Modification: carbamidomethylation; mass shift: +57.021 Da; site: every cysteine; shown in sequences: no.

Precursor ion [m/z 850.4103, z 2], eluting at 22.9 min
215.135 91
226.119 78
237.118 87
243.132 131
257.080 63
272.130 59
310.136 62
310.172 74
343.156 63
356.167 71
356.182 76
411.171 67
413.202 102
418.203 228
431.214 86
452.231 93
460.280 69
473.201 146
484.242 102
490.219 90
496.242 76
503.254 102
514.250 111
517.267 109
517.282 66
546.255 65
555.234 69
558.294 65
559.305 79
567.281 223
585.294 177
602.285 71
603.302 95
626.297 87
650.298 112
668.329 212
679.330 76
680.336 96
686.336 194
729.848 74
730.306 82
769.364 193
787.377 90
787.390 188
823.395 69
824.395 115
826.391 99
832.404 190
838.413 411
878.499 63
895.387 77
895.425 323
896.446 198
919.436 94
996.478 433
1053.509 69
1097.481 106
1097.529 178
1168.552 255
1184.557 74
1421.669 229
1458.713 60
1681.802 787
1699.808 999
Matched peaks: [(418.20, "y3+"), (517.27, "y4+"), (680.34, "y5+"), (838.41, "y7+"), (895.43, "y8+"), (996.48, "y9+"), (1097.53, "y10+"), (1168.55, "y11+"), (243.13, "b2+"), (431.21, "b4+"), (603.30, "b6+"), (919.44, "b10+"), (272.13, "y2-H2O+"), (490.22, "y9-NH3++"), (626.30, "y12-H2O++"), (413.20, "b4-H2O+"), (514.25, "b5-H2O+"), (585.29, "b6-H2O+"), (686.34, "b7-H2O+"), (787.38, "b8-H2O+"), (215.14, "a2+"), (1699.81, "precursor+")]
Peptide candidates:
1. LETSTATTGGTYVQDR 99%
Chemical formula: C70H114N20O29
Calculated mass: 1698.8061 Da
Intensity explained: 47%
Cleavages seen: 11 of 15
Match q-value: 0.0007
Species: Caulobacter vibrioides
Neutral mass: 1698.806 Da
Termini: one end was not made by the enzyme

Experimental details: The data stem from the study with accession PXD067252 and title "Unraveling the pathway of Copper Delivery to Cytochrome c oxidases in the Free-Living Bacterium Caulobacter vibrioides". Derived from Caulobacter vibrioides NA1000. Sample conditions: strain: NA1000; material: whole cells. Enzyme used for proteolysis: trypsin. Spectra were acquired on timsTOF Pro.